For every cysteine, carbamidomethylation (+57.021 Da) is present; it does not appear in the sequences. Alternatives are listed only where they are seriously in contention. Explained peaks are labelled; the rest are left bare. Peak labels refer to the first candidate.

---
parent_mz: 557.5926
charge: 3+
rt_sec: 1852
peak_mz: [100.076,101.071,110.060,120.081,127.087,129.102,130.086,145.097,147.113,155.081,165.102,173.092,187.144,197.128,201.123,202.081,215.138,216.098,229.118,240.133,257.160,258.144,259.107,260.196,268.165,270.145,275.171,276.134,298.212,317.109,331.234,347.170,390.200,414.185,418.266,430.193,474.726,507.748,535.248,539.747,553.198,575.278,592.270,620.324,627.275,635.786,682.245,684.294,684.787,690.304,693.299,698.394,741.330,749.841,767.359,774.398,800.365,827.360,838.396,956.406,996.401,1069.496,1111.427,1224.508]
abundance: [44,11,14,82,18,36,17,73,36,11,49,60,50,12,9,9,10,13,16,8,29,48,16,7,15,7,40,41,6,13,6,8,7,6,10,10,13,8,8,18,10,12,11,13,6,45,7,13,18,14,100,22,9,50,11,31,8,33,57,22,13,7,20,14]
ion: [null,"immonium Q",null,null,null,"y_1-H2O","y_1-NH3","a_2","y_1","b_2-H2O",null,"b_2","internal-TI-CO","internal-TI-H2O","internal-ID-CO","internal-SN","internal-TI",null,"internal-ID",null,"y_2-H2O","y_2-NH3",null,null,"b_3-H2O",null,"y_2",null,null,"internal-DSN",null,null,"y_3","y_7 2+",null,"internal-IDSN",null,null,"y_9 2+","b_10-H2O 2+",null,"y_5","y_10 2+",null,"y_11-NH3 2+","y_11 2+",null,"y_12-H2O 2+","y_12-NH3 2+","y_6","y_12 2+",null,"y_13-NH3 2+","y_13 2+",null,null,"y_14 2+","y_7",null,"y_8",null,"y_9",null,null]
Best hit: ATIDSNLEHDNADQK (confident)
Modifications: none
Formula: C67H107N21O29
Calculated mass: 1669.7544 Da
Error: +1.0 ppm
Matched intensity: 62%
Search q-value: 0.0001
Observed mass: 1669.756 Da
Order taken from the database: N11-A12

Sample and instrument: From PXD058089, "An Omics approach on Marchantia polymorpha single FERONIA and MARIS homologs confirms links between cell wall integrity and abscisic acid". This one is from Marchantia polymorpha. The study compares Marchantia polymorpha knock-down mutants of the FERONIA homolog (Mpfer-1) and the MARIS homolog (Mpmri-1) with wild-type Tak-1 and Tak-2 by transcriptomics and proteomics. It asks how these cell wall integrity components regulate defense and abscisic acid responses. Experimental condition: run type: fraction series; material: thallus with rhizoids; pooled conditions: Tak-1, Tak-2, Mpfer-1, Mpmri-1; extract: strong cation exchange fractionation; fraction: SCX fraction 5. The enzyme used for digestion was trypsin. Setup: Q Exactive Plus, HCD.